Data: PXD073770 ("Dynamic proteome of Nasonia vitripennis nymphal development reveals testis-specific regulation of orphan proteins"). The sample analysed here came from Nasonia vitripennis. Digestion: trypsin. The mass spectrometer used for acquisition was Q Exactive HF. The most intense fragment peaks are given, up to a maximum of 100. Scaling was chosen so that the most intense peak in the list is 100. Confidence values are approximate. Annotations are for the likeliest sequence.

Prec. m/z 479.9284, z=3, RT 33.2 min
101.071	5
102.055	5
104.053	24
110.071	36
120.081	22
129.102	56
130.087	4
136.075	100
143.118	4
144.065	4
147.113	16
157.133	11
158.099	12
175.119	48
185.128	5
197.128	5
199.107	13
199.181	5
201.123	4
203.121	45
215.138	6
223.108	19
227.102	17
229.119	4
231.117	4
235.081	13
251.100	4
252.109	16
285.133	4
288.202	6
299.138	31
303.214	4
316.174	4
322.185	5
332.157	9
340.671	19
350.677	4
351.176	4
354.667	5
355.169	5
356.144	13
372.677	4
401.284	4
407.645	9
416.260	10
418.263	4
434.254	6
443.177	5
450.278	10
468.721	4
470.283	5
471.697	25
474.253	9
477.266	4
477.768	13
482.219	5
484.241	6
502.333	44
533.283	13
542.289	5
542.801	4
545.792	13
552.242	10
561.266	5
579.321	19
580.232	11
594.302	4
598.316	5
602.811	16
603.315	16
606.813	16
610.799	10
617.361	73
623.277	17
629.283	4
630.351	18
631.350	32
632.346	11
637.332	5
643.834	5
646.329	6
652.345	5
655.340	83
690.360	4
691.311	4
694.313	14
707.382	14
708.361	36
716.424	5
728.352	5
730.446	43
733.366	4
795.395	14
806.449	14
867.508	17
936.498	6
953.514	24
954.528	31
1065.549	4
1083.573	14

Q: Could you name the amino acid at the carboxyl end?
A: Residue: arginine (R).

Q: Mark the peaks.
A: 175.12 y1 +R; 288.20 y2 +L; 401.28 y3 +L; 502.33 y4 +T; 617.36 y5 +D; 730.45 y6 +L; 867.51 y7 +H; 434.25 y7 2+; 954.53 y8 +S; 477.77 y8 2+; 1083.57 y9 +E; 542.29 y9 2+; 606.81 y10 2+ +E; 655.34 y11 2+ +P; 484.24 b4; 354.67 b6 2+ +SH; 468.72 b8 2+ +LD; 1065.55 y9-H2O; 533.28 y9-H2O 2+; 646.33 y11-H2O 2+; 691.31 b6-NH3; 474.25 precursor-NH3 3+; 356.14 int PEE; 443.18 int PEES; 580.23 int PEESH; 102.06 immonium E; 110.07 immonium H

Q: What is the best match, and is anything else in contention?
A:
* KPEESHLDTLLR, probability 99%

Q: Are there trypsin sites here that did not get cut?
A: No.

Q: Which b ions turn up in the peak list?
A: b4, b6 and b8.

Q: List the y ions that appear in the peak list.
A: y1, y2, y3, y4, y5, y6, y7, y8, y9, y10 and y11.

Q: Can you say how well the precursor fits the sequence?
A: Theoretical m/z = 479.9281, thus error = +0.7 ppm.